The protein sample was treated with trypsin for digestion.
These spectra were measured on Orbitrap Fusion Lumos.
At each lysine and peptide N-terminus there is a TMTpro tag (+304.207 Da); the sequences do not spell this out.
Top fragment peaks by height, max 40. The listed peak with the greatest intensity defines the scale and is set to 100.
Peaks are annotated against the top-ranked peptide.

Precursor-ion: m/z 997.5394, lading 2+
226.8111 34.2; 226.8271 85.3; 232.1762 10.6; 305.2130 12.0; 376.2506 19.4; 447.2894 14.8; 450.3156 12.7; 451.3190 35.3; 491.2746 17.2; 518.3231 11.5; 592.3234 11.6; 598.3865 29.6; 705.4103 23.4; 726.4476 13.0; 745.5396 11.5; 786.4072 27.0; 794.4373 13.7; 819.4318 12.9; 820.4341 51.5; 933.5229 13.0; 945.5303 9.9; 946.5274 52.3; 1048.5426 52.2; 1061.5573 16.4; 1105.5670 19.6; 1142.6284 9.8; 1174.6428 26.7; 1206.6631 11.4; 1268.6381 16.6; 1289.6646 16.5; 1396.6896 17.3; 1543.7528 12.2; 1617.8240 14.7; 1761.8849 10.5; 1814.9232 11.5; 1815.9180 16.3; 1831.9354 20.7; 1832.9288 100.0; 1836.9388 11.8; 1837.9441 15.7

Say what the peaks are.
451.3190: y1 +K | 598.3865: y2 +F | 726.4476: y3 +Q | 946.5274: y5 +GY | 1061.5573: y6 +D | 1174.6428: y7 +I | 1289.6646: y8 +D | 491.2746: b2 +GE | 592.3234: b3 +T | 705.4103: b4 +I | 820.4341: b5 +D | 933.5229: b6 +I | 1048.5426: b7 +D | 1105.5670: b8 +G | 1268.6381: b9 +Y | 1396.6896: b10 +Q | 1543.7528: b11 +F | 305.2130: tag ion

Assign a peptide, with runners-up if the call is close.
#1 GETIDIDGYQFK (confidence 0.99)
Probably mixed in: AAAFEGELIPASQIDR (2+, m/z 996.54): 447.2894: b2 | 518.3231: b3 | 786.4072: y7 | 794.4373: b5 | 1206.6631: b9